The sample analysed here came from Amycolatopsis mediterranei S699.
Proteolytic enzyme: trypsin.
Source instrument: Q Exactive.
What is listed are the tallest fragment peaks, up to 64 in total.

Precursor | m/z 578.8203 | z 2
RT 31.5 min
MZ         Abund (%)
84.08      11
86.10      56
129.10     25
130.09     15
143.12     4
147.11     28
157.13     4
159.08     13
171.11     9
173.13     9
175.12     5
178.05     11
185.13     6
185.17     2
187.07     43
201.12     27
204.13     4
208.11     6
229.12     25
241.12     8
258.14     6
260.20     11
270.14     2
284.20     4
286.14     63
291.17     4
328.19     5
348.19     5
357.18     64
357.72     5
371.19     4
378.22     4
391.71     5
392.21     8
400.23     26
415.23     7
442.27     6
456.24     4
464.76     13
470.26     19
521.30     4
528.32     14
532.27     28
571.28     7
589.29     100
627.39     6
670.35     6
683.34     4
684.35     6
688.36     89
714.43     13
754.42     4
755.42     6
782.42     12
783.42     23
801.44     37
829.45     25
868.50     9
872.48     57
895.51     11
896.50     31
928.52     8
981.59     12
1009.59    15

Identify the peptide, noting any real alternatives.
DLVDSVKPAGR (99%)

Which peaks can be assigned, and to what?
mz,ion
175.12,y1
400.23,y4
528.32,y5
627.39,y6
714.43,y7
357.72,y7 2+
829.45,y8
415.23,y8 2+
928.52,y9
464.76,y9 2+
521.30,y10 2+
229.12,b2
328.19,b3
456.24,y9-NH3 2+
201.12,a2
84.08,imm. K-NH3
86.10,imm. L/I

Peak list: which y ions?
y1, y4, y5, y6, y7, y8, y9 and y10.

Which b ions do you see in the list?
b2 and b3.

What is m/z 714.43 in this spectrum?
m/z 714.43 is y7: the last 7 residues (SVKPAGR), charge 1+.